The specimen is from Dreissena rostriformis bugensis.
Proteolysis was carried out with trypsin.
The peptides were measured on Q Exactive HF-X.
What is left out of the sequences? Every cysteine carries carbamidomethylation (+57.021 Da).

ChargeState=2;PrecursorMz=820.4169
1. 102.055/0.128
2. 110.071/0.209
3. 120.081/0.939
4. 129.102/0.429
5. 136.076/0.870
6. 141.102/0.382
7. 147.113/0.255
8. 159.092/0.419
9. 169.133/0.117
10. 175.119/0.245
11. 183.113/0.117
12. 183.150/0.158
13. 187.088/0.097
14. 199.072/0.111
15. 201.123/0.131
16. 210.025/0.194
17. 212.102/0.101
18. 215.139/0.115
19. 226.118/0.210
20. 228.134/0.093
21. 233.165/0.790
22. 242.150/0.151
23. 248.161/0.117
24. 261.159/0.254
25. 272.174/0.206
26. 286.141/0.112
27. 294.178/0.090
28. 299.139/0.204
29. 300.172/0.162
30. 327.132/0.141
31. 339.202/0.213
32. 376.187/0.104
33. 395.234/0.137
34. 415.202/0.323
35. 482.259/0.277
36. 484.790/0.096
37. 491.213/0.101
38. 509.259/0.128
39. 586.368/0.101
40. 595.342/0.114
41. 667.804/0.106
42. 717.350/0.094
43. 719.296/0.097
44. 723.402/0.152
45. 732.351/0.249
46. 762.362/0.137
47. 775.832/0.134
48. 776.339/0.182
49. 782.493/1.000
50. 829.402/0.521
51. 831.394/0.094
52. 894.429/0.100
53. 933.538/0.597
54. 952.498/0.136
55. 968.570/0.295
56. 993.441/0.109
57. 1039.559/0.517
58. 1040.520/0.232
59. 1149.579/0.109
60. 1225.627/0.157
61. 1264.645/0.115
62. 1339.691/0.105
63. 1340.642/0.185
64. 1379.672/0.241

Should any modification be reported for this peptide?
Negative.

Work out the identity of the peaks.
102.055 = imm E | 120.081 = imm F | 129.102 = y1-H2O | 147.113 = y1 | 233.165 = a2 | 248.161 = y2 | 261.159 = b2 | 339.202 = PIQ internal | 376.187 = b3 | 395.234 = y3 | 482.259 = y4 | 491.213 = b4 | 595.342 = y5 | 723.402 = y6 | 933.538 = y8 | 1264.645 = y11 | 1379.672 = y12

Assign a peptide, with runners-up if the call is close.
FLDDSEPIQLSFTK [0.99]

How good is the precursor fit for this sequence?
The deviation from the calculated m/z of 820.4143 is +3.1 ppm.

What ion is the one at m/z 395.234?
At m/z 395.234 the ion is y3, which denotes the last 3 residues (FTK), charge 1+.